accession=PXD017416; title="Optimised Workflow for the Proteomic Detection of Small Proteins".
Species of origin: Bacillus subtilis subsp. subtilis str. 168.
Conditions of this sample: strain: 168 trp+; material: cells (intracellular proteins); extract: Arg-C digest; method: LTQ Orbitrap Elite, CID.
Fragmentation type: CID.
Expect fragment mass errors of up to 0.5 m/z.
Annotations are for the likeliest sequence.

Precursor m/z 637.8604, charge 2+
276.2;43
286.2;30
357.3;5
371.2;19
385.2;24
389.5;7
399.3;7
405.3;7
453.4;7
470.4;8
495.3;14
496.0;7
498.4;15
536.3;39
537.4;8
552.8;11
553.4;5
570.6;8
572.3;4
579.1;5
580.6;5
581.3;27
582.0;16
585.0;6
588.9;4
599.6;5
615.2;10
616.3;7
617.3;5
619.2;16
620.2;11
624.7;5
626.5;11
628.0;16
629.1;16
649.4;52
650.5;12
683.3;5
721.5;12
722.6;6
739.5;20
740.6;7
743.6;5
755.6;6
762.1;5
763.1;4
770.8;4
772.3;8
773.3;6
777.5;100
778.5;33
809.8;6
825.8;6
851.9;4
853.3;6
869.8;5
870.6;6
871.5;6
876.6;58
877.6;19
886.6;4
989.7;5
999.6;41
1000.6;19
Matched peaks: 276.2 = y2 | 286.2 = b3 | 371.2 = a4 | 399.3 = b4 | 405.3 = y3 | 470.4 = a5 | 495.3 = y8²⁺ | 498.4 = b5 | 536.3 = y4 | 537.4 = y4 isotope | 552.8 = y9²⁺ | 581.3 = y10²⁺ | 626.5 = b6 | 649.4 = y5 | 650.5 = y5 isotope | 721.5 = b7-H2O | 739.5 = b7 | 740.6 = b7 isotope | 777.5 = y6 | 778.5 = y6 isotope | 870.6 = b8 | 876.6 = y7 | 877.6 = y7 isotope | 989.7 = y8 | 999.6 = b9 | 1000.6 = b9 isotope
Suggested sequence: IGDIVKIMETR (prob. 0.99)
Modifications: none
Molecular formula: C55H99N15O17S
Calculated mass: 1273.7064 Da
Intensity explained: 69%
Order taken from the database: T10-R11